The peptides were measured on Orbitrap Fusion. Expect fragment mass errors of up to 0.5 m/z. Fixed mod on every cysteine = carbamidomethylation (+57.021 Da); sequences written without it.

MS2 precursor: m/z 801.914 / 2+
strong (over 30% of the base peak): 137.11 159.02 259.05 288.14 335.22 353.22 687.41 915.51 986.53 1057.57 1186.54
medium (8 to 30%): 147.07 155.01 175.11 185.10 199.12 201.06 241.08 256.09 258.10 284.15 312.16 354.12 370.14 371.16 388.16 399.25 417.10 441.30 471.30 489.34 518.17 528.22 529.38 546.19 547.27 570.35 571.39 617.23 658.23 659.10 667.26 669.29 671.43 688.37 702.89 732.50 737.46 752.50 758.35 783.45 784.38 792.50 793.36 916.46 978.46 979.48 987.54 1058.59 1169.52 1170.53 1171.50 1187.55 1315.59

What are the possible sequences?
SAEEEAADLPTK(+8)PTK(+8)
Estimated probability: 0.99
Could also be: none found

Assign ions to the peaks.
137.11 is y1-H2O | 155.01 is y1 | 159.02 is b2 | 256.09 is y2 | 288.14 is b3 | 335.22 is y3-H2O | 353.22 is y3 | 354.12 is y3 M+1 | 417.10 is b4 | 471.30 is y4-H2O | 489.34 is y4 | 518.17 is a5 | 528.22 is b5-H2O | 546.19 is b5 | 617.23 is b6 | 687.41 is y6 | 688.37 is y6 M+1 | 758.35 is y14++ | 783.45 is y7-NH3 | 915.51 is y8 | 986.53 is y9 | 987.54 is y9 M+1 | 1057.57 is y10 | 1058.59 is y10 M+1 | 1186.54 is y11 | 1187.55 is y11 M+1 | 1315.59 is y12

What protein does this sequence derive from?
PEST proteolytic signal-containing nuclear protein (PCNP, Q8WW12), residues 53 to 67.